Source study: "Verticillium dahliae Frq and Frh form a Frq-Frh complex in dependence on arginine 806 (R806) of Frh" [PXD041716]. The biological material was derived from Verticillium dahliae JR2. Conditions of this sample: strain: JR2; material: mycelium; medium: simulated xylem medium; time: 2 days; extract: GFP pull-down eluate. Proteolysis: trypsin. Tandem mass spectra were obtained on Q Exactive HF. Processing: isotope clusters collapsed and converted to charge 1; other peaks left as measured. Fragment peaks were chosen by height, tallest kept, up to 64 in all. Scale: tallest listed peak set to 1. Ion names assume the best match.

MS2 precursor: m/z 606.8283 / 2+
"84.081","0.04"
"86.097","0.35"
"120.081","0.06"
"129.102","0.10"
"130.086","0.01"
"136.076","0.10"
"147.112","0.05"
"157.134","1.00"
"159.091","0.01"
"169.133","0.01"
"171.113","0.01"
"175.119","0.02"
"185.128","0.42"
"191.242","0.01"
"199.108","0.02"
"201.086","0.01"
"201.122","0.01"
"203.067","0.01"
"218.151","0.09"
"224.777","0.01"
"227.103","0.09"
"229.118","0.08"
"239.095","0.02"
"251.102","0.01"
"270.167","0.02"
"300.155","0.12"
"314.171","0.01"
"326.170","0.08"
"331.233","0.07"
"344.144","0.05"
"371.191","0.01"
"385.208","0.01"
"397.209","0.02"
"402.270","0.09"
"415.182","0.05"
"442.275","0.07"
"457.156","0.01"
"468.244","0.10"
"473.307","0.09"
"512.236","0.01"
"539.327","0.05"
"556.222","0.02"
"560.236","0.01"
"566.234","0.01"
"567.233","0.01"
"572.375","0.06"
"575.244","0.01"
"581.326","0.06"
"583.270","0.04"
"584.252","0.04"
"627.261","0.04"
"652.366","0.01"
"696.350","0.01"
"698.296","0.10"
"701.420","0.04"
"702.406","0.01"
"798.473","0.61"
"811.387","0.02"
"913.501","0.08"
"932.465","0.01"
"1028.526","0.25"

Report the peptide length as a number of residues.
Residues: 12.

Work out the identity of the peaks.
147.11 y1 +K
218.15 y2 +A
331.23 y3 +I
402.27 y4 +A
473.31 y5 +A
572.38 y6 +V
701.42 y7 +E
798.47 y8 +P
913.50 y9 +D
1028.53 y10 +D
185.13 b2 +AL
300.16 b3 +D
415.18 b4 +D
512.24 b5 +P
811.39 b8 +EVA
129.10 y1-H2O
130.09 y1-NH3
201.12 y2-NH3
157.13 a2
171.11 internal VA
199.11 internal PE-CO
227.10 internal PE
229.12 internal LD
326.17 internal PEV
344.14 internal LDD
371.19 internal EVAA
397.21 internal PEVA
457.16 internal DDPE
468.24 internal PEVAA
581.33 internal PEVAAI
84.08 immonium K-NH3
86.10 immonium L/I

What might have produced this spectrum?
{"ALDDPEVAAIAK": 0.99}

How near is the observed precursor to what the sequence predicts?
Expected m/z 606.8272; deviation +1.9 ppm.

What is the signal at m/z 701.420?
The peak at m/z 701.420 comes from y7, that is, the last 7 residues (EVAAIAK), charge 1+.